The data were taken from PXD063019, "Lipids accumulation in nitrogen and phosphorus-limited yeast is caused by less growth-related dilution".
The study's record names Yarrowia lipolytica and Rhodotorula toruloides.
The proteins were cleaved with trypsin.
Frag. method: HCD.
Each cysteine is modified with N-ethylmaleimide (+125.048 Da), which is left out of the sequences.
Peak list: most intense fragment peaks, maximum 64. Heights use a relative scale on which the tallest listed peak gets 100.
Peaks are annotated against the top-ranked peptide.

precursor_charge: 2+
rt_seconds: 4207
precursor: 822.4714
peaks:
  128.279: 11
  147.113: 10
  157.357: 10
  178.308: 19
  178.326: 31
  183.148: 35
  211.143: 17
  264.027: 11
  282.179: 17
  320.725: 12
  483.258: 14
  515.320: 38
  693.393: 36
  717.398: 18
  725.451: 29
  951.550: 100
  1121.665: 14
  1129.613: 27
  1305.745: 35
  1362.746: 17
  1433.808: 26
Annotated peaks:
y9: 951.55
y5: 515.32
b8: 693.39
a2: 183.15
y13: 1305.75
y7: 725.45
b12: 1129.61
y15: 1433.81
y15(2+): 717.40
y14: 1362.75
b2: 211.14
b3: 282.18
y11: 1121.67
y1: 147.11
Possible identities:
- PLAGPSGLPEPLPAVTK, probability 99%
Calculated monoisotopic mass: 1642.9294 Da
Precursor error: -0.7 ppm
Share of listed intensity explained: 80%
Bonds covered: 8 of 16
From protein: Peroxisomal biogenesis factor 11 (FGENESH: predicted gene_6.467, A0A0K3CD66)
Location: 13-29
Organism: Rhodotorula toruloides
Neutral mass: 1642.928 Da
Stretches of unproven order: P1-L2, P5-S6, G7-L8, P9-E10, P11-L12, P13-T16